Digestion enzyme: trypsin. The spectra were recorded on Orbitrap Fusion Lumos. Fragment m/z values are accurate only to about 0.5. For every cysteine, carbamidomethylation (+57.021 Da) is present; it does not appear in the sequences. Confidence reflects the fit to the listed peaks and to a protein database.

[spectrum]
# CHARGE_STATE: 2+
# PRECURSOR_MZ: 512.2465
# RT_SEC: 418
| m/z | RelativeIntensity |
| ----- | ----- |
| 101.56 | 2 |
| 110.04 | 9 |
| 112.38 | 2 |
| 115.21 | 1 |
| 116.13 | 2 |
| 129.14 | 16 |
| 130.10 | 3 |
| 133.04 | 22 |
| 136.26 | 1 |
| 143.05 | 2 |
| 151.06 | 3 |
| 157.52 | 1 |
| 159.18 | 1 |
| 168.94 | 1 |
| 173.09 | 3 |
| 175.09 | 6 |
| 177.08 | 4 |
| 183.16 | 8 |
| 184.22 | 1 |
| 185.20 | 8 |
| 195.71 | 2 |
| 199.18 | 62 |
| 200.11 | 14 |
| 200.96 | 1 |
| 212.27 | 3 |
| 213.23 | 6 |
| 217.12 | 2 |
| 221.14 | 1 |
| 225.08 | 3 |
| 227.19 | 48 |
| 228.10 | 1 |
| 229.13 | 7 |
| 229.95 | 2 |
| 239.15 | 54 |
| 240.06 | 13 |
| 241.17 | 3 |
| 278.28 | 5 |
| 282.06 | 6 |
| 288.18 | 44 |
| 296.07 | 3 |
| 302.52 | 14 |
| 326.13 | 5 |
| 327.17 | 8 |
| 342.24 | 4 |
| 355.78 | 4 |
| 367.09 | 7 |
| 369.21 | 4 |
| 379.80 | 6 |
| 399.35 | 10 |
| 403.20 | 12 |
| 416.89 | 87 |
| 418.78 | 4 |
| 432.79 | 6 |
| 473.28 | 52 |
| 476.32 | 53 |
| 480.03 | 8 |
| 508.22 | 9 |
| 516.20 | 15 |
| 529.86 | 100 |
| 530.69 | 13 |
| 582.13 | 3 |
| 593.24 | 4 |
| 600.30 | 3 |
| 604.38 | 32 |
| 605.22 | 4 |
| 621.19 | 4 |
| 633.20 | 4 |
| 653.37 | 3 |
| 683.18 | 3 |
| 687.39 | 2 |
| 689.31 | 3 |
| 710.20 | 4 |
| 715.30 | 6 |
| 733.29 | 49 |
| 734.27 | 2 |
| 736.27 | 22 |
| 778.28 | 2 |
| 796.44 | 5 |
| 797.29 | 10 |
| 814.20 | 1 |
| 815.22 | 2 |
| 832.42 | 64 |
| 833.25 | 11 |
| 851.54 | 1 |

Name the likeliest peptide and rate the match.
{"(-17.03)-QDSGHLDLR": 0.99}

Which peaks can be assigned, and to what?
199.18 (a2+), 227.19 (b2+), 288.18 (y2+), 736.27 (b7+), 516.20 (y4+), 403.20 (y3+), 797.29 (y7+), 399.35 (y7++), 110.04 (imm H), 508.22 (b5+), 175.09 (y1+), 621.19 (b6+), 296.07 (b3-H2O+), 653.37 (y5+)

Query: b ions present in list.
b2, b5, b6 and b7.